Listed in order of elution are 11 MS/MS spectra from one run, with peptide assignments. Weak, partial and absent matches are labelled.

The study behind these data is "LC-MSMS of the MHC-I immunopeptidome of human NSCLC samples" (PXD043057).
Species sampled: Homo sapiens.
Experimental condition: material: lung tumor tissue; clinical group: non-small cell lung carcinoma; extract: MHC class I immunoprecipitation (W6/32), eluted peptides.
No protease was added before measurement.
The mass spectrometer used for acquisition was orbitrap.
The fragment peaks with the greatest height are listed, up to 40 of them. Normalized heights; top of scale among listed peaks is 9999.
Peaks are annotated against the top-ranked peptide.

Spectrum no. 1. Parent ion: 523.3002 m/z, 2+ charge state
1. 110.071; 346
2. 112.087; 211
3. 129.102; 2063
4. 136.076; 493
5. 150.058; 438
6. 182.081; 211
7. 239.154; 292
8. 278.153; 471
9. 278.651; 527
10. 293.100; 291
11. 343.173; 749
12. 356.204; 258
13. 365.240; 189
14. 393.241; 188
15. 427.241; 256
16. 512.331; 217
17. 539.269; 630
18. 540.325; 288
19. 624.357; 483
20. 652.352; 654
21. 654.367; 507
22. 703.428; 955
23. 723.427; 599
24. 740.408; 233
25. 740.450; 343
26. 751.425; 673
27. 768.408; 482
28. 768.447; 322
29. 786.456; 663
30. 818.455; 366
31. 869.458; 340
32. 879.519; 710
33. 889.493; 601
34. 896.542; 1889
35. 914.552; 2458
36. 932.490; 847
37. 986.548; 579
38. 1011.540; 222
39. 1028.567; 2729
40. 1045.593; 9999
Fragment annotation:
112.087,immonium R-NH3
150.058,y1
278.153,y2
278.651,b5^2
343.173,b3
539.269,b5-NH3
652.352,b6-NH3
703.428,y6
740.450,a7
751.425,b7-NH3
768.447,b7
818.455,y7
879.519,b8-NH3
889.493,y8
896.542,b8
1045.593,parent
Plausible peptides:
#1 RADGRIVKM - secure, 99%
PTMs: none
Calculated monoisotopic mass: 1044.5862 Da
Protein: 26S proteasome non-ATPase regulatory subunit 12 (PSMD12, O00232)
Neutral mass: 1044.586 Da
Order taken from the database: G4-R5, I6-V7
Probably co-isolated: AQRAINNEM [z=2] - b3 356.204, b4 427.241, b5 540.325, b6 654.367, b7 768.408

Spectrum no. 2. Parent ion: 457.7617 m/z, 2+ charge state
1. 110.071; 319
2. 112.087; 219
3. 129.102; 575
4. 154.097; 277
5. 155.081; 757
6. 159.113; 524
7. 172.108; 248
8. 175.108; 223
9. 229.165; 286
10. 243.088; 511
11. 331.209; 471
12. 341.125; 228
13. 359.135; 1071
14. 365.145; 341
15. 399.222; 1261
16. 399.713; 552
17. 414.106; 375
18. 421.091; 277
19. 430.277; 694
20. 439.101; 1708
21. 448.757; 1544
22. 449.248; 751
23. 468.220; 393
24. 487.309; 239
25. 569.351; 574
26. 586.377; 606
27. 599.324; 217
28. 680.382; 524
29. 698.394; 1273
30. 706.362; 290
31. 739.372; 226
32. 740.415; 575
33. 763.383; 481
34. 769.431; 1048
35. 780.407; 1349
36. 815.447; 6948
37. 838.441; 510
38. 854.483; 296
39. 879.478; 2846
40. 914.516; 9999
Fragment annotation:
112.087,immonium R-NH3
172.108,a2
175.108,y2
331.209,y3
399.222,b7^2
430.277,y4
448.757,parent-H2O^2
449.248,parent-NH3^2
468.220,b4-NH3
569.351,y5-NH3
586.377,y5
698.394,y6-NH3
740.415,b6
769.431,y7-NH3
780.407,b7-NH3
914.516,parent
Plausible peptides:
#1 QAERVRGV - secure, 99%
PTMs: none
Calculated monoisotopic mass: 913.5094 Da
Protein: Spectrin beta chain, non-erythrocytic 1 (SPTBN1, Q01082)
Neutral mass: 913.509 Da
Order taken from the database: Q1-E3

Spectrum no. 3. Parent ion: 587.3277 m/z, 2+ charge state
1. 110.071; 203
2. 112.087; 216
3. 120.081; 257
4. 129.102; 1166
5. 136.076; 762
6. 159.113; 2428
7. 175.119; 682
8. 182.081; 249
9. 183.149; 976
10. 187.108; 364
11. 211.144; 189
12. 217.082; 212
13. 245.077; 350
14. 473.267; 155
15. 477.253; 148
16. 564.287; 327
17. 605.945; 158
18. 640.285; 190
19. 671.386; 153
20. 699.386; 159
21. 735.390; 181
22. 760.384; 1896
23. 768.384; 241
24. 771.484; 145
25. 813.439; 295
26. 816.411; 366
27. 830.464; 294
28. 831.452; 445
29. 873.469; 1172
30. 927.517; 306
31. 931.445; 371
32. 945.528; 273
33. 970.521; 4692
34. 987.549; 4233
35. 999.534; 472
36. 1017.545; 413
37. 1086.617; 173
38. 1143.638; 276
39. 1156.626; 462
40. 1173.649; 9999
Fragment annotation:
112.087,immonium R-NH3
120.081,immonium F
159.113,a2
175.119,y1
183.149,internal PI-CO
187.108,b2
211.144,internal PI
564.287,y4
760.384,y6-NH3
873.469,y7-NH3
970.521,y8-NH3
987.549,y8
999.534,b9
1086.617,y9
1173.649,parent
Plausible peptides:
#1 SVPIGRFQNR - probable, 90%
PTMs: none
Calculated monoisotopic mass: 1172.6414 Da
Protein: Junctional adhesion molecule-like (JAML, Q86YT9)
Neutral mass: 1172.641 Da
Order taken from the database: P3-R6, F7-N9

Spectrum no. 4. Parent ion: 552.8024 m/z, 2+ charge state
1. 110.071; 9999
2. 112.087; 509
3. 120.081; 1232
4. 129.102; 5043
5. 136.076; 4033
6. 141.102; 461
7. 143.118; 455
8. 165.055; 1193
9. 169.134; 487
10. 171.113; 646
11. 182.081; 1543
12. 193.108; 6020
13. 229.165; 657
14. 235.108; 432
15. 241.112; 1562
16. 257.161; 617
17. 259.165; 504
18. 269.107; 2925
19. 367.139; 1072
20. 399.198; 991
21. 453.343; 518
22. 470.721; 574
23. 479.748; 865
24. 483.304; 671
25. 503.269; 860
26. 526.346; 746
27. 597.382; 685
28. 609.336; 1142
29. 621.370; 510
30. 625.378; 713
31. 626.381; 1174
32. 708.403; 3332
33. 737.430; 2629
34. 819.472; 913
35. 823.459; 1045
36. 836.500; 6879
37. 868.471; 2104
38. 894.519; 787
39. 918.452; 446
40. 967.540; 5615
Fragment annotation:
110.071,immonium H
112.087,immonium R-NH3
120.081,immonium F
235.108,internal SF
241.112,a2
257.161,y2-NH3
269.107,b2
621.370,y5
708.403,y6
819.472,y7-NH3
836.500,y7
967.540,y8
Plausible peptides:
#1 HMKSFVTRV - secure, 99%
PTMs: none
Calculated monoisotopic mass: 1103.5910 Da
Protein: Double-stranded RNA-binding protein Staufen homolog 2 (STAU2, Q9NUL3)
Neutral mass: 1103.590 Da
Order taken from the database: F5-V9

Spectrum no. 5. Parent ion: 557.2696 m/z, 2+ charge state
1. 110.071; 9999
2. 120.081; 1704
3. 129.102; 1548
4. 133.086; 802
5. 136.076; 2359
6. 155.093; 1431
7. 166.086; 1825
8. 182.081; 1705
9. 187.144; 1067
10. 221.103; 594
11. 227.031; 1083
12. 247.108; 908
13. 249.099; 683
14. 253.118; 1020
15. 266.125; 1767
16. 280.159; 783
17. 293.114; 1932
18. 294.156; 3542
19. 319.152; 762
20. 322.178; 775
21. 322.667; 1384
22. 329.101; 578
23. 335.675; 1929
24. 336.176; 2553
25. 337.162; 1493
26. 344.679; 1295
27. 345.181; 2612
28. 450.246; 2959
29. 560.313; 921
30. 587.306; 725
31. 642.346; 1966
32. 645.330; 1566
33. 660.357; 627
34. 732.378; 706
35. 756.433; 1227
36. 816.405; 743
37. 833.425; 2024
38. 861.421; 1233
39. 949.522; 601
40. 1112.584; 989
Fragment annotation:
120.081,immonium F
136.076,immonium Y
166.086,y1
253.118,y2
732.378,b6
833.425,a7
861.421,b7
Plausible peptides:
#1 RIYQNGESF - probable, 90%
PTMs: none
Calculated monoisotopic mass: 1112.5251 Da
Protein: CCN family member 1 (CCN1, O00622)
Neutral mass: 1112.525 Da
Order taken from the database: R1-G6

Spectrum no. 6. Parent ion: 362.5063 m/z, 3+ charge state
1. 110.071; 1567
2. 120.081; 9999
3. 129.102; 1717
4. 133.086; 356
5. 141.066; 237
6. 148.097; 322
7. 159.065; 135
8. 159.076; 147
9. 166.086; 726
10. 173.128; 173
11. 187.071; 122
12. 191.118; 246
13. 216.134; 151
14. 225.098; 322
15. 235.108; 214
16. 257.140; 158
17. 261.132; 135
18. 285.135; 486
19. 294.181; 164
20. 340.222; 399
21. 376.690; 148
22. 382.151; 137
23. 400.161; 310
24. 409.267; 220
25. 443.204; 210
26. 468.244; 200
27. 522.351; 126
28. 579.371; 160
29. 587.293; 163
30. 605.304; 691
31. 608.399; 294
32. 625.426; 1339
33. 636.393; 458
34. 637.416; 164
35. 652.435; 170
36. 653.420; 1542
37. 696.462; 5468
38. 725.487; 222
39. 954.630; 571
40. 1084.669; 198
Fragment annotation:
110.071,immonium H
120.081,immonium F
159.076,internal AD-CO
166.086,y1
187.071,internal AD
191.118,a2
216.134,internal SK
225.098,internal HS
257.140,internal FH-CO
285.135,internal FH
294.181,y2
376.690,y6^2
400.161,internal DFH
468.244,y4
587.293,y5-H2O
605.304,y5
Plausible peptides:
#1 FADFHSSKF - secure, 99%
PTMs: none
Calculated monoisotopic mass: 1084.4978 Da
Protein: Synergin gamma (SYNRG, Q9UMZ2)
Neutral mass: 1084.497 Da
Order taken from the database: F1-D3

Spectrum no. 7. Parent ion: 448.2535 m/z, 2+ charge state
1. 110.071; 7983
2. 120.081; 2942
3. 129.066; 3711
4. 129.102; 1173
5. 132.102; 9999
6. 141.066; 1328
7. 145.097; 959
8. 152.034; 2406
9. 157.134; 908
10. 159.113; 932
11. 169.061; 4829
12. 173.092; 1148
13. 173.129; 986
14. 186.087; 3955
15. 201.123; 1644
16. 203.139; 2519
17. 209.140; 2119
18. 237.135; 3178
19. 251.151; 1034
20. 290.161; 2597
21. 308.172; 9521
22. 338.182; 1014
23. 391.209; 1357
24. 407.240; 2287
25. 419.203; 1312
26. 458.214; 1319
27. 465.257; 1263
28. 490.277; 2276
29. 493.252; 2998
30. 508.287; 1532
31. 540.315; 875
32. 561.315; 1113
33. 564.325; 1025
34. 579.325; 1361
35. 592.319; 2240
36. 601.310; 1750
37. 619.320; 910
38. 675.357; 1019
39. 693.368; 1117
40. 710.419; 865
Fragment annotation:
110.071,immonium H
132.102,y1
145.097,internal TA-CO
169.061,b2-NH3
173.092,internal TA
173.129,internal VT-CO
186.087,b2
201.123,internal VT
203.139,y2
209.140,internal HV-CO
237.135,internal HV
251.151,internal LH
308.172,internal GLH
338.182,b4-H2O
407.240,internal GLHV
465.257,a5
493.252,b5
540.315,y5
564.325,a6
592.319,b6
675.357,b7-H2O
693.368,b7
710.419,y7
Plausible peptides:
#1 GQGLHVTAL - secure, 99%
PTMs: none
Calculated monoisotopic mass: 894.4923 Da
Protein: Protein tyrosine phosphatase receptor type C-associated protein (PTPRCAP, Q14761)
Neutral mass: 894.492 Da
Order taken from the database: G1-Q2, G3-L4

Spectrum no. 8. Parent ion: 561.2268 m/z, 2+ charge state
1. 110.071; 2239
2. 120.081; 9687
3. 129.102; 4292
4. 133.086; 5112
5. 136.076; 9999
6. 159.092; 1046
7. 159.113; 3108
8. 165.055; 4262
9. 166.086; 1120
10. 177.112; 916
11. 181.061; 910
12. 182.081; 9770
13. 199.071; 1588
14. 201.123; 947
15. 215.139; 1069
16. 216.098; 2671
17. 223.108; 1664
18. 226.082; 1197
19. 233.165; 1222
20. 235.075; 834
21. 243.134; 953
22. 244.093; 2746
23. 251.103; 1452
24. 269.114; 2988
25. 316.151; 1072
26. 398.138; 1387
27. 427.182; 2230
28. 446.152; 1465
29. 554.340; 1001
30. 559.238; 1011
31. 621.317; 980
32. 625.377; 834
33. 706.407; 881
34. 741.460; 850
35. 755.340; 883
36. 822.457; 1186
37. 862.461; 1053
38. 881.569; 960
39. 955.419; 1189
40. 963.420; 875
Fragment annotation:
120.081,immonium F
136.076,immonium Y
182.081,y1
216.098,a2
226.082,b2-H2O
235.075,internal M[Oxidation]S
244.093,b2
251.103,y2-H2O
269.114,y2
316.151,internal SDL
398.138,y3-H2O
446.152,b4
559.238,b5
Plausible peptides:
#1 NESDLFM[Oxidation]SY - secure, 99%
PTMs: oxidation on M7
Calculated monoisotopic mass: 1120.4383 Da
Protein: Macrophage-capping protein (CAPG, P40121)
Neutral mass: 1120.439 Da
Order taken from the database: N1-E2, S3-D4, F6-M7

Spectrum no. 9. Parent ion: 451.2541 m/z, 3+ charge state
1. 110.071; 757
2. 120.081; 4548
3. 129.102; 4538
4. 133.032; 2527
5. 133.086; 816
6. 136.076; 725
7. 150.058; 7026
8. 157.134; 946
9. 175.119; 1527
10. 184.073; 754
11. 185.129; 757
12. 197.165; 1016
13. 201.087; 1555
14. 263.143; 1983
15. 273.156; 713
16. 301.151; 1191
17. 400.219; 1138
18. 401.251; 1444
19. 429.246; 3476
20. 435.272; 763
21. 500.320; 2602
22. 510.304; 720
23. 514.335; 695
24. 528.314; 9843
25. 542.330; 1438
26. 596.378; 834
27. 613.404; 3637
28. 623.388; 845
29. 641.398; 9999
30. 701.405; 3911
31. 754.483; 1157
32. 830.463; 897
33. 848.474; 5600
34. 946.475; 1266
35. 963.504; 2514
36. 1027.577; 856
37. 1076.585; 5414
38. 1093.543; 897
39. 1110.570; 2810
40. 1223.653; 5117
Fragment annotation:
120.081,immonium F
435.272,y3
830.463,y6-H2O
848.474,y6
946.475,y7-NH3
963.504,y7
1093.543,y8-NH3
1110.570,y8
1223.653,y9
Plausible peptides:
#1 KLFDQRELRF - secure, 99%
PTMs: none
Calculated monoisotopic mass: 1350.7408 Da
Protein: Peptidyl-prolyl cis-trans isomerase FKBP4 (FKBP4, Q02790)
Neutral mass: 1350.740 Da
Order taken from the database: Q5-E7, L8-F10

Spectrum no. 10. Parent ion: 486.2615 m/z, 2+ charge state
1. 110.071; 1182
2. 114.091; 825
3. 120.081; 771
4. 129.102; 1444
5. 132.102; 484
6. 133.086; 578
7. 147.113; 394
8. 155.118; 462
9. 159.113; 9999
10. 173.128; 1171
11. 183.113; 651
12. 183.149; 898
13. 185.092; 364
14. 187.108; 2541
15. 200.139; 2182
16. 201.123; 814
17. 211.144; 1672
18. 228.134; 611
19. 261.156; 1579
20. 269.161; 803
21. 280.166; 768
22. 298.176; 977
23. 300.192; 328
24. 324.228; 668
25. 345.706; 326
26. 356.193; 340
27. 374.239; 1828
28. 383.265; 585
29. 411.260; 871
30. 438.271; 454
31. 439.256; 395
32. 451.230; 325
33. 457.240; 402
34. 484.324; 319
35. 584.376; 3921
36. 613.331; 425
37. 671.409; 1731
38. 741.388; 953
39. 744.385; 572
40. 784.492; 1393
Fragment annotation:
110.071,immonium H
114.091,y1-H2O
132.102,y1
200.139,a2
228.134,b2
269.161,y2
356.193,y3
457.240,y4
744.385,y7
Plausible peptides:
#1 NLSSITSHL - probable, 90%
PTMs: none
Calculated monoisotopic mass: 970.5084 Da
Protein: BTB/POZ domain-containing protein KCTD21 (KCTD21, Q4G0X4)
Neutral mass: 970.508 Da
Order taken from the database: N1-L2, S3-I5

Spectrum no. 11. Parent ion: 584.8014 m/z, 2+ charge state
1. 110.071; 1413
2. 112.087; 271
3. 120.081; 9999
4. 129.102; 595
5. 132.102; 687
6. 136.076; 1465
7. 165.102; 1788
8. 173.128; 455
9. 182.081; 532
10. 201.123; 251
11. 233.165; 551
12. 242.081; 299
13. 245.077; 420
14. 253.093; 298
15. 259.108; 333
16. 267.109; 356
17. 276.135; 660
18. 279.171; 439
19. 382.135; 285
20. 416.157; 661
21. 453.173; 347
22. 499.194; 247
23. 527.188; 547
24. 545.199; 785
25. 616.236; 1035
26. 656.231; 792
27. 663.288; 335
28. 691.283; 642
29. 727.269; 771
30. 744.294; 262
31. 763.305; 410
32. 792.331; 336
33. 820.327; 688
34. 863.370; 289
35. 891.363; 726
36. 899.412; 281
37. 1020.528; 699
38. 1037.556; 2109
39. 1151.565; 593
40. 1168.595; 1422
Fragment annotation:
112.087,immonium R-NH3
120.081,immonium F
899.412,y7
1168.595,parent
Plausible peptides:
#1 RLCEIFTRM - uncertain, 55%
Neutral mass: 1167.588 Da